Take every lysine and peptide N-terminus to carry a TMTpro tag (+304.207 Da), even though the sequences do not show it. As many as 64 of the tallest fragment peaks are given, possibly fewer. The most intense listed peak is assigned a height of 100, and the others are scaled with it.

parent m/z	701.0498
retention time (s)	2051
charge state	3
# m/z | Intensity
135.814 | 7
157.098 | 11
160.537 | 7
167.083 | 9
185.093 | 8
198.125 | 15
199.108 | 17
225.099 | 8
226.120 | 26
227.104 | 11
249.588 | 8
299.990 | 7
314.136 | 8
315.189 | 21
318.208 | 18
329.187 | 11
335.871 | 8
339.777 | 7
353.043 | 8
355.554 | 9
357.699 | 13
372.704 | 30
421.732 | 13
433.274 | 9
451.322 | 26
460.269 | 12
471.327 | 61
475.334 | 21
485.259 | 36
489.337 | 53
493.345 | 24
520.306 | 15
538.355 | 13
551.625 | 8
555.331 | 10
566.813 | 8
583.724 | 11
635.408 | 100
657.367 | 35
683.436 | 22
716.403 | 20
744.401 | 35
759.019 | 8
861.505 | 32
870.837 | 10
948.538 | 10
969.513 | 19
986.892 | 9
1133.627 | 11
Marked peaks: y1 +K (451.32), y2 +S (538.36), y3 +P (635.41), y3 2+ (318.21), y5 +PE (861.51), y6 +S (948.54), y8 2+ +PS (566.81), b1 +Q (433.27), b2 +S (520.31), b3 +H (657.37), b3 2+ (329.19), b4 +S (744.40), b4 2+ (372.70), b6 +PQ (969.51), b6 2+ (485.26), a4 (716.40), internal-SP-CO (157.10), internal-SP-H2O (167.08), internal-SP (185.09), internal-PQ-CO (198.13), internal-PE-CO (199.11), internal-SH (225.10), internal-PQ (226.12), internal-PE (227.10), internal-SPE (314.14)
Leading candidate: QSHSPQPSSPEPSK
Estimated probability: 99%
Modifications: only the fixed ones
Chemical formula: C78[13C]14H147N21[15N]4O30
Calculated monoisotopic mass: 2100.1097 Da
Precursor error: +8.5 ppm
Cleavages seen: 10 of 13
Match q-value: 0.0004
Protein match: Junctophilin-1 (Jph1, Q9ET80)
Protein positions: 472-485
Taxon: Mus musculus
Neutral mass: 2100.128 Da
Stretches of unproven order: P5-Q6, P7-S8, P10-E11

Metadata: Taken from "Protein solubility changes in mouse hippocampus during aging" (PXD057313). Sample source (organism): Mus musculus. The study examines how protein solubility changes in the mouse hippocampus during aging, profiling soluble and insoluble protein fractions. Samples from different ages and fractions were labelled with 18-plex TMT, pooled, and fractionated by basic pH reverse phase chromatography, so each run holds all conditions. Sample details: run type: fraction series; material: hippocampus; fraction: 34. The proteins were cleaved with trypsin. The mass spectrometer used was Orbitrap Exploris 480, with HCD as the fragmentation method.